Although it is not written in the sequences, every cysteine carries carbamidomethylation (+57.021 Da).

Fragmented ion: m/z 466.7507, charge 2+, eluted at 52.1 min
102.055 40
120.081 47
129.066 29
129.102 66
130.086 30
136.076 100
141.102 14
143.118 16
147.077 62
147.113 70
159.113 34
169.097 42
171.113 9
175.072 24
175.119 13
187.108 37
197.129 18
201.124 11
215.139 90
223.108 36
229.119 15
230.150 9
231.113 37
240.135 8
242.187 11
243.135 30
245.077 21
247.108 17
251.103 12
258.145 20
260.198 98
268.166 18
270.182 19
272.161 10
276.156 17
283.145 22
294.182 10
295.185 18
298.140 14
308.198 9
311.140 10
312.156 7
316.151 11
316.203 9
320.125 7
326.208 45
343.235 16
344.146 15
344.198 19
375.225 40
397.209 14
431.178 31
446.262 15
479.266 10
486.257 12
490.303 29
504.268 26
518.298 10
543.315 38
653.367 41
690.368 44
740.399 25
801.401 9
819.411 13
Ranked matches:
- LESVEDLK: 99%
Monoisotopic mass: 931.4862 Da
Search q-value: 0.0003
Protein's organism: Fusobacterium nucleatum
Residues whose order the peaks leave open: S3-V4
What each peak is: y1 = 147.113 | y2 = 260.198 | y3 = 375.225 | y4 = 504.268 | y6 = 690.368 | y7 = 819.411 | b2 = 243.135 | y1-H2O = 129.102 | y1-NH3 = 130.086 | y2-H2O = 242.187 | y4-H2O = 486.257 | y7-H2O = 801.401 | b3-H2O = 312.156 | a2 = 215.139 | internal ESV-H2O = 298.140 | internal ESV = 316.151 | internal VED = 344.146 | internal SVED = 431.178 | imm. E = 102.055

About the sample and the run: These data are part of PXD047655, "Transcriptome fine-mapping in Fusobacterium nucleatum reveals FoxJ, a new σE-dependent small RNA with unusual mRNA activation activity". Species: Fusobacterium nucleatum subsp. nucleatum ATCC 23726. Conditions of this sample: strain: ATCC 23726; material: cells; genome: NZ_CP028109.1. Digest: trypsin. Tandem mass spectra were obtained on Orbitrap Fusion by means of HCD fragmentation.